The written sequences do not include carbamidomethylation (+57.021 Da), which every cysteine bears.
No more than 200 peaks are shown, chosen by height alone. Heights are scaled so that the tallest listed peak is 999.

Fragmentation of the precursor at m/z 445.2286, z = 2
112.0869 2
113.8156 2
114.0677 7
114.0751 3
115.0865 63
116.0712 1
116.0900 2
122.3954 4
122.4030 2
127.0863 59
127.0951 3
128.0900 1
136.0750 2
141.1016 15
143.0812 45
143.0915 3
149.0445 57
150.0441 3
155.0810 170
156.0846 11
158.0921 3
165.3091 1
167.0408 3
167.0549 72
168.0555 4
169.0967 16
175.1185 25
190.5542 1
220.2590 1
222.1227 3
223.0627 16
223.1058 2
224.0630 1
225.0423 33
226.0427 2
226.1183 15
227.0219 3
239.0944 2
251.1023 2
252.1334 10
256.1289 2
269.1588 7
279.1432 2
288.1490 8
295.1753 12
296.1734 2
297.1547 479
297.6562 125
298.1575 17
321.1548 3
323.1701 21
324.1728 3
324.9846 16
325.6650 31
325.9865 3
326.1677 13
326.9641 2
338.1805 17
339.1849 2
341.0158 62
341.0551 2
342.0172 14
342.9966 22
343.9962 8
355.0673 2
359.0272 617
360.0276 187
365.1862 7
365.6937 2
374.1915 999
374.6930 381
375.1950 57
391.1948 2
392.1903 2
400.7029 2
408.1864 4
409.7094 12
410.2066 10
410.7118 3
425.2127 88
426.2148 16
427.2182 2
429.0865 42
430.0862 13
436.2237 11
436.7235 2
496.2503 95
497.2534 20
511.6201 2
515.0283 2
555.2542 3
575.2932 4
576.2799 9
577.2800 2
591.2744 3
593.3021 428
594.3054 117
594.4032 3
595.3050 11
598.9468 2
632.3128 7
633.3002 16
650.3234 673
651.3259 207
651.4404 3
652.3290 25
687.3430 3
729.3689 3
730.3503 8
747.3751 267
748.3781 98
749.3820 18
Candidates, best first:
- AAPGPASYR (secure, 99%)
Modified residues: none; Error: -3.1 ppm; Explained intensity: 77%; Bonds covered: 8 of 8; Species: Homo sapiens; Precursor neutral mass: 888.443 Da; Residues the ladder does not order: none
Identified fragments: imm. R-NH3 at 112.0869 | a2 at 115.0865 | a2 M+1 at 116.0900 | int PG-CO at 127.0863 | int PG-CO M+1 at 128.0900 | imm. Y at 136.0750 | int AP-CO at 141.1016 | b2 at 143.0812 | int PG at 155.0810 | int PG M+1 at 156.0846 | y1-NH3 at 158.0921 | int AP at 169.0967 | y1 at 175.1185 | b3-H2O at 222.1227 | int SY-CO at 223.1058 | int APG at 226.1183 | int SY at 251.1023 | int PGP at 252.1334 | int PAS at 256.1289 | a4 at 269.1588 | b4-H2O at 279.1432 | y5-H2O²⁺ at 288.1490 | b4 at 297.1547 | b4 M+1 at 298.1575 | y2-NH3 at 321.1548 | int APGP at 323.1701 | int APGP M+1 at 324.1728 | y6²⁺ at 325.6650 | y6²⁺ M+1 at 326.1677 | y2 at 338.1805 | y2 M+1 at 339.1849 | y7-H2O²⁺ at 365.1862 | y7²⁺ at 374.1915 | y7²⁺ M+1 at 374.6930 | y7²⁺ M+2 at 375.1950 | y8-H2O²⁺ at 400.7029 | y3-NH3 at 408.1864 | y8²⁺ at 409.7094 | y3 at 425.2127 | y3 M+1 at 426.2148 | y3 M+2 at 427.2182 | prec-H2O²⁺ at 436.2237 | prec-H2O²⁺ M+1 at 436.7235 | y4 at 496.2503 | y4 M+1 at 497.2534 | y5-H2O at 575.2932 | y5-NH3 at 576.2799 | y5-NH3 M+1 at 577.2800 | y5 at 593.3021 | y5 M+1 at 594.3054 | y5 M+2 at 595.3050 | y6-H2O at 632.3128 | y6-NH3 at 633.3002 | y6 at 650.3234 | y6 M+1 at 651.3259 | y6 M+2 at 652.3290 | y7-H2O at 729.3689 | y7-NH3 at 730.3503 | y7 at 747.3751 | y7 M+1 at 748.3781 | y7 M+2 at 749.3820

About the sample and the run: Origin (species): Homo sapiens. Note that fragmentation was by HCD.